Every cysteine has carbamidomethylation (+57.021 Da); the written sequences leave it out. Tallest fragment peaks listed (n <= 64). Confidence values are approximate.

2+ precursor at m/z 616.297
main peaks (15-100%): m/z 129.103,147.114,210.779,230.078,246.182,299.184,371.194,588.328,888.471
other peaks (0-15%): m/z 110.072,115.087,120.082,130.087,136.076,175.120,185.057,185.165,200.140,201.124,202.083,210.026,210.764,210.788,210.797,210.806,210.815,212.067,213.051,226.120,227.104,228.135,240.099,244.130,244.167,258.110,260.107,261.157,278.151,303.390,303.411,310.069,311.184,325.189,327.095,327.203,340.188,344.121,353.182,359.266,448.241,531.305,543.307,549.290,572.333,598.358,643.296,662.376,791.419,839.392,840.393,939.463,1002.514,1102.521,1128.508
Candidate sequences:
  NDNPELTSDVK (prob. 99%)
Calculated mass: 1230.5728 Da; Intensity explained: 36%; Bond coverage: 8 of 10; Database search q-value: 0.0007; From protein: leucine--tRNA ligase (LeuRS-m, Q9VZ82); Taxon: Drosophila melanogaster
Fragment ions:
129.10  y1-H2O
130.09  y1-NH3
147.11  y1
202.08  a2
212.07  b2-H2O
213.05  b2-NH3
230.08  b2
246.18  y2
327.10  b3-NH3
340.19  int. PEL
344.12  b3
448.24  y4
549.29  y5
643.30  int. PELTSD
662.38  y6
791.42  y7
888.47  y8
1002.51  y9

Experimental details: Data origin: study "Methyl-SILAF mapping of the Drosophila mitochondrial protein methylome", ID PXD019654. The sample material stems from Drosophila melanogaster. Cleaved with trypsin. Peptide fragmentation: HCD.